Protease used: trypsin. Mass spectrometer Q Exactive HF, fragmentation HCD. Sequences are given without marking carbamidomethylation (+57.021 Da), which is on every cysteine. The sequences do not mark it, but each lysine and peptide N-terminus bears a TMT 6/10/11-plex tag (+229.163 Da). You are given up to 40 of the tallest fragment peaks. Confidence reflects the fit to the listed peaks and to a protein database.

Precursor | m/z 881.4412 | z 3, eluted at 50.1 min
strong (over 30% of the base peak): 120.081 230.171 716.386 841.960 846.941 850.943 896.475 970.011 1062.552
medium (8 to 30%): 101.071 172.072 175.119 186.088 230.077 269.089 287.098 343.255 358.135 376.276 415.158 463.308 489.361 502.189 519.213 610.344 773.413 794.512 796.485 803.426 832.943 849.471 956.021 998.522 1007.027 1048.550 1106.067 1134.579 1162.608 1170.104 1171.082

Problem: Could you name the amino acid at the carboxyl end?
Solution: The residue is asparagine (N).

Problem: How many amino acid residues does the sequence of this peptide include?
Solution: Peptide length = 23 residues.

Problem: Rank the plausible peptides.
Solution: SGPFGQIFRPDNFVFGQSGAGNN
Chance of being right: 0.99
Lower-ranked matches: none

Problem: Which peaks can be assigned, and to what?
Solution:
519.213	y6
803.426	b6
610.344	b9^2+
716.386	b11^2+
773.413	b12^2+
846.941	b13^2+
896.475	b14^2+
970.011	b15^2+
998.522	b16^2+
1062.552	b17^2+
1106.067	b18^2+
1134.579	b19^2+
1170.104	b20^2+
230.077	y2-17
287.098	y3-17
358.135	y4-17
415.158	y5-17
502.189	y6-17
172.072	int GN
186.088	int GQ
101.071	Imm-Q
120.081	Imm-F
230.171	cleaved tag

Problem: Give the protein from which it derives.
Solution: Tubulin beta-4B chain (Tubb4b, Q6P9T8), residues 78 to 100 (other genes whose proteins hold it: 6).